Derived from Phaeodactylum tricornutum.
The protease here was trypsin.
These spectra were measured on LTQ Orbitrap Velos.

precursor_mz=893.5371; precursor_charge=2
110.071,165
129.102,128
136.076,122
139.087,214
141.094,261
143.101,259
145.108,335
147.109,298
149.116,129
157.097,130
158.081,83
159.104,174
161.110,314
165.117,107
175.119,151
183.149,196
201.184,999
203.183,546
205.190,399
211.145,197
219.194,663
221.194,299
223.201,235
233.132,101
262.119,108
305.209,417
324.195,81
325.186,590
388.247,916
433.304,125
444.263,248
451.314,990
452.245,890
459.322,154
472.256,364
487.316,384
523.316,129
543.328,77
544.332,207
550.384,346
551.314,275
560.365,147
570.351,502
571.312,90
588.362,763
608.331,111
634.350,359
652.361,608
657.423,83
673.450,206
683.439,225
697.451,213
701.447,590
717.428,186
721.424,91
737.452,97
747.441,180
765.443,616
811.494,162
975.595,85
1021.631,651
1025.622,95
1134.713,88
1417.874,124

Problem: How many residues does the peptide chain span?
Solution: Peptide length = 10 residues.

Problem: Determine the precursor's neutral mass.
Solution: Multiplying (m/z − 1.00728) by 2 gives a neutral mass of 1785.060 Da.

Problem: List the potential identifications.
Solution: (+304.21)-M(+15.99)VTIPLNFVK(+304.21) (confident, 99%)

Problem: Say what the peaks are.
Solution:
305.209,intact tag
325.186,internal-PLN
433.304,y1-H2O
451.314,y1
452.245,b1
472.256,internal-PLNF
487.316,b2-CH4SO
523.316,a2
550.384,y2
551.314,b2
588.362,b3-CH4SO
634.350,b3-H2O
652.361,b3
697.451,y3
701.447,b4-CH4SO
737.452,a4
747.441,b4-H2O
765.443,b4
811.494,y4
1021.631,y6
1025.622,b7-CH4SO
1134.713,y7